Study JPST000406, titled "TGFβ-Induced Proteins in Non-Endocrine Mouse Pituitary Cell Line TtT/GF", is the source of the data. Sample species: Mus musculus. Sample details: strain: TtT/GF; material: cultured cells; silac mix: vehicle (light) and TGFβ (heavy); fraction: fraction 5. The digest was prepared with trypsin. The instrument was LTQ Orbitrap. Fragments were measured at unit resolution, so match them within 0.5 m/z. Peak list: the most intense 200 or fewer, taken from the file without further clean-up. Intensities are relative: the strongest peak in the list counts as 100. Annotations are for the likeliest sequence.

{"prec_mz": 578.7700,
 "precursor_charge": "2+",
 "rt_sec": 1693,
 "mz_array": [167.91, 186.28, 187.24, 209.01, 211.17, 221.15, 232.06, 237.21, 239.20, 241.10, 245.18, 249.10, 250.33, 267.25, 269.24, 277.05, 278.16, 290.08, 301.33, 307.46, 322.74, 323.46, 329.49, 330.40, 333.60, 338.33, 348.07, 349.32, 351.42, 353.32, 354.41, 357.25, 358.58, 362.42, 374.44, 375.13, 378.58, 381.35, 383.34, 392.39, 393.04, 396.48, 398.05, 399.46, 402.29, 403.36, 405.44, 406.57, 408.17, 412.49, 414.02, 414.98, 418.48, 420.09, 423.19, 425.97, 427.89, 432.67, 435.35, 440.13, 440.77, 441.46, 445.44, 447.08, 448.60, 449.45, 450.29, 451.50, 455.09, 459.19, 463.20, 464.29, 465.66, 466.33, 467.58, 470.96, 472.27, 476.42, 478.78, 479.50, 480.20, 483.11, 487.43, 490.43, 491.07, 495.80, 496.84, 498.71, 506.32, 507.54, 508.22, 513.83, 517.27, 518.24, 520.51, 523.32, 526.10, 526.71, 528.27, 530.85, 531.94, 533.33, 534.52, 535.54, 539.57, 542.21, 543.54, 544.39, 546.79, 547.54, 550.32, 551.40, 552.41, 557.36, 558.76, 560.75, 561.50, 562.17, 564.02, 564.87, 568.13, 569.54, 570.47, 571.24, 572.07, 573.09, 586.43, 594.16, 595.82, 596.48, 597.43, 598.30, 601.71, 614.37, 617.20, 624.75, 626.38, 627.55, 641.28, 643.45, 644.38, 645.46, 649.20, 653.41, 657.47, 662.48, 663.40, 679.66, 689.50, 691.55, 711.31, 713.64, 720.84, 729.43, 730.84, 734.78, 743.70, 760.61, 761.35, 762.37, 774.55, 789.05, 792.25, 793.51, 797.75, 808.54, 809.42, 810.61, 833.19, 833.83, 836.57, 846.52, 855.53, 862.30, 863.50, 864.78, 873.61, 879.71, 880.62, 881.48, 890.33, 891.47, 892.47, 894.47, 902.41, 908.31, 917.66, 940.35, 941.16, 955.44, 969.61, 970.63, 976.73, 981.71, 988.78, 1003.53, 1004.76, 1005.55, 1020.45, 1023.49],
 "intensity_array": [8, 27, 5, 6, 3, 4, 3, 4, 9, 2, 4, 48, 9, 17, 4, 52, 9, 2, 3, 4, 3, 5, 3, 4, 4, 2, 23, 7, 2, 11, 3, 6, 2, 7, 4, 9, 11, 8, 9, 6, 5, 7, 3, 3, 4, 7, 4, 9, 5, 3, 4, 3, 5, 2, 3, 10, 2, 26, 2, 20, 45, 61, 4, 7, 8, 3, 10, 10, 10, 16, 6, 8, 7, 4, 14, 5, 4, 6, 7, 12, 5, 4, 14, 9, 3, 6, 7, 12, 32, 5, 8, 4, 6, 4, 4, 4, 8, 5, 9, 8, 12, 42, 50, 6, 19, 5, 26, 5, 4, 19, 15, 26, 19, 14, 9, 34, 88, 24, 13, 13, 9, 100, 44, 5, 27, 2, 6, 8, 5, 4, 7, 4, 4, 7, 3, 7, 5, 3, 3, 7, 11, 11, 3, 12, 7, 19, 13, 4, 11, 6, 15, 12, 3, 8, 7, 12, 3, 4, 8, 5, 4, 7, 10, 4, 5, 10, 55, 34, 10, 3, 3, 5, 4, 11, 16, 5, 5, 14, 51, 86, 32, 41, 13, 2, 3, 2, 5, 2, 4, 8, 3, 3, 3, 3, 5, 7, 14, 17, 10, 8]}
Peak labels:
mz,ion
267.25,y2
533.33,y4
662.48,y5
809.42,y6
880.62,y7
440.77,y7++
277.05,b2
348.07,b3
761.35,b6
890.33,b7
249.10,a2
569.54,parent-H2O++
810.61,y6 isotope
Interpretation: FEAFEHENK[+6.0201] (confidence 99%)
Mods: a heavy SILAC label on K9
Intensity explained: 23%
Species: Mus musculus
Observed mass: 1155.525 Da